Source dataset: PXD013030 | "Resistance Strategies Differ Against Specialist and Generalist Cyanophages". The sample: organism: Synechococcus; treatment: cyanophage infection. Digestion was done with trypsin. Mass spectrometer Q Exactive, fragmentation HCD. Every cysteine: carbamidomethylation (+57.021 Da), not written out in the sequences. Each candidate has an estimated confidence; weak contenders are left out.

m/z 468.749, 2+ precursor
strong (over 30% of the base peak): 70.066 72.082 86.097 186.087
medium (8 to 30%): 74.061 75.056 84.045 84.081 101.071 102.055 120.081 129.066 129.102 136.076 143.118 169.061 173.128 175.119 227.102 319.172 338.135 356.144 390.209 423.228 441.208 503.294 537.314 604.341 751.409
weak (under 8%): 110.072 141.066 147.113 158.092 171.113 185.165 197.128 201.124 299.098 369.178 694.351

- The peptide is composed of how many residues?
  It has 9 residues.

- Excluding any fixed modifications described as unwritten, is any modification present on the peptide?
  No, none to report.

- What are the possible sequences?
  GQFTLASGR
Confidence: 99%

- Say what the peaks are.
  86.10 L/I immonium
186.09 b2
120.08 F immonium
751.41 y7
175.12 y1
604.34 y6
74.06 T immonium
390.21 y4
169.06 b2-NH3
503.29 y5
84.05 Q-NH3 immonium
319.17 y3
101.07 Q immonium
158.09 a2

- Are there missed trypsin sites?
  No missed sites.